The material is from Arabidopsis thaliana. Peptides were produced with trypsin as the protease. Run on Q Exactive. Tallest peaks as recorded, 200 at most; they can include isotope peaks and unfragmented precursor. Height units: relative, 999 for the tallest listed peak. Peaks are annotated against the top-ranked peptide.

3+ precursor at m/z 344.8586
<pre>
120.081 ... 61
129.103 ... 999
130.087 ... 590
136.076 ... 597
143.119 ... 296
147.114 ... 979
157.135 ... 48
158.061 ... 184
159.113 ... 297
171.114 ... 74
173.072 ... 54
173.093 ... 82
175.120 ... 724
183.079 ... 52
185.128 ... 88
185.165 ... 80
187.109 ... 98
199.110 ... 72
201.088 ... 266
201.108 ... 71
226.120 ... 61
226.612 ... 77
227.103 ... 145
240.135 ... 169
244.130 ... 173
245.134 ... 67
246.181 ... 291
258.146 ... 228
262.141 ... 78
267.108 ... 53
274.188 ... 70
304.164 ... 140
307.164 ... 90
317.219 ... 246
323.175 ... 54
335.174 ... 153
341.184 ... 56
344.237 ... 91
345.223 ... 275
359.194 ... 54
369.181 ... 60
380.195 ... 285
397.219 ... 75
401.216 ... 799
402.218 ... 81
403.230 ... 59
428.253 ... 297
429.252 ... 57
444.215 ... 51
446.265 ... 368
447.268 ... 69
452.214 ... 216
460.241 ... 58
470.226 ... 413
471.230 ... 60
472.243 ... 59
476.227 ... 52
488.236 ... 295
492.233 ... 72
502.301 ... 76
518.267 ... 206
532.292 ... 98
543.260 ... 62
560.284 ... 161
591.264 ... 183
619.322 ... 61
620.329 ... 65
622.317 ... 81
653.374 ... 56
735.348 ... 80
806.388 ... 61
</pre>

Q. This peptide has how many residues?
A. 9 residues long.

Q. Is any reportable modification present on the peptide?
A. Negative.

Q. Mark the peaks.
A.
y_1 +K	147.114
y_2 +V	246.181
y_3 +A	317.219
y_3(2+)	159.113
y_4 +E	446.265
b_2 +KE	258.146
b_4 +ET	488.236
y_1-18	129.103
y_1-17	130.087
y_4-18	428.253
y_8-17(2+)	444.215
b_2-18	240.135
b_3-18	369.181
b_4-18	470.226
a_3	359.194
a_4	460.241
y_4-18 isotope	429.252
y_4 isotope	447.268
b_4-18 isotope	471.230

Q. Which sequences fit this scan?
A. {"KEETVEAVK": "99%"}

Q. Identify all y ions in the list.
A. y1, y2, y3 and y4.